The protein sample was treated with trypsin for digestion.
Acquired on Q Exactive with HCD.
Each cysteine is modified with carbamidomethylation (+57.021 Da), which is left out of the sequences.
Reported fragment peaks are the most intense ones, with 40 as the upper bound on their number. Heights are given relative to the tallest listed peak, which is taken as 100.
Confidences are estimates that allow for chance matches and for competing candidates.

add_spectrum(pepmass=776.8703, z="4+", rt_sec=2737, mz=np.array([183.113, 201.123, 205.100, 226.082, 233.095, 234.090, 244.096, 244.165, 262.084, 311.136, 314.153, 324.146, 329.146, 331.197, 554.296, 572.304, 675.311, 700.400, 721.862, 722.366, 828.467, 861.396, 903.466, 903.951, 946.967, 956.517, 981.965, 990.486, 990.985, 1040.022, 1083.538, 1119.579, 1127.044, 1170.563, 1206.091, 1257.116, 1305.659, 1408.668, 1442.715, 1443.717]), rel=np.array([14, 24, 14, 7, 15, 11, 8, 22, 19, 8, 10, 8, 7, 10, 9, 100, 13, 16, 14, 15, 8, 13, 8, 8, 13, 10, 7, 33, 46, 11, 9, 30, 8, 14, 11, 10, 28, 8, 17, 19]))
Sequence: VTMTCTASSSVSSSYLHWYQQKPGSSPK
Confidence in the match: near certain, 99%
Also possible: none in contention
Mods: only the fixed ones; Molecular formula: C134H206N36O45S2; Calculated mass: 3103.4379 Da; Precursor mass error: +4.6 ppm; Matched intensity: 87%; Bonds covered: 17 of 27; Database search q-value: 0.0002; Neutral mass: 3103.452 Da
Peak identities:
  244.165 y2 +PK
  331.197 y3 +S
  572.304 y6 +PGS
  700.400 y7 +K
  828.467 y8 +Q
  956.517 y9 +Q
  1119.579 y10 +Y
  1305.659 y11 +W
  1442.715 y12 +H
  721.862 y12 2+
  946.967 y16 2+
  990.486 y17 2+ +S
  1040.022 y18 2+ +V
  1083.538 y19 2+ +S
  1127.044 y20 2+ +S
  1170.563 y21 2+ +S
  1206.091 y22 2+ +A
  201.123 b2 +VT
  554.296 y6-H2O
  981.965 y17-NH3 2+
  183.113 b2-H2O
  314.153 b3-H2O
  205.100 int. TM-CO
  233.095 int. TM
  234.090 int. TC-CO
  262.084 int. TC
  324.146 int. HW
  329.146 int. PGSS
  722.366 y12 2+ iso1
  990.985 y17 2+ iso1
  1443.717 y12 iso1